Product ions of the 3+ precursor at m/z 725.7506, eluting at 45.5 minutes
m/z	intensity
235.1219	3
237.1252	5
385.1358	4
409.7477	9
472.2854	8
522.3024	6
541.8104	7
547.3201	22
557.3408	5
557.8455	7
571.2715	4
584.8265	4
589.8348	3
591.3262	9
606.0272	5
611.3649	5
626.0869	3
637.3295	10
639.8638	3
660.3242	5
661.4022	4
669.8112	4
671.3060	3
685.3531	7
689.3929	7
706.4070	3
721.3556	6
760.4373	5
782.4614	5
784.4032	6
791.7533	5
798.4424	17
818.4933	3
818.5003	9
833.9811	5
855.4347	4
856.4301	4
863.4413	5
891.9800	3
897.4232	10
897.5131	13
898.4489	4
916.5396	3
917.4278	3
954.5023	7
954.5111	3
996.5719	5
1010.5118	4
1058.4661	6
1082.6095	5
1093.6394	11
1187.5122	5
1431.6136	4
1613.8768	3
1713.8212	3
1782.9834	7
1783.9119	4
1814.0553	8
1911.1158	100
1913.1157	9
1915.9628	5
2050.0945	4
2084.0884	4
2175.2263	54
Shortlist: {"TYPHLKDVKPVVLYEFVK": 0.99}
Share of listed intensity explained: 60%
Bonds covered: 12 of 17
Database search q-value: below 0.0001
Precursor neutral mass: 2174.230 Da
Residues whose order the peaks leave open: T1-Y2, H4-L5, K6-D7, F16-K18
Annotated peaks:
237.1252,a(2)
522.3024,y(4)
541.8104,b(9)(2+)
547.3201,y(9)(2+)
591.3262,int. PHLKD
611.3649,y(10)(2+)
639.8638,b(11)(2+)
685.3531,y(5)
689.3929,b(12)(2+)
782.4614,y(13)(2+)
798.4424,y(6)
855.4347,b(7)
891.9800,b(15)(2+)
897.5131,y(7)
954.5023,b(8)
996.5719,y(8)
1082.6095,b(9)
1093.6394,y(9)
1782.9834,b(15)
1814.0553,y(15)
1911.1158,y(16)
2175.2263,p

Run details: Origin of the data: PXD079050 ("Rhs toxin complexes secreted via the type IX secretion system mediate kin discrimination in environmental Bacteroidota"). The sample material stems from Chryseobacterium nematophagum. Protease used: trypsin. Measured on timsTOF HT.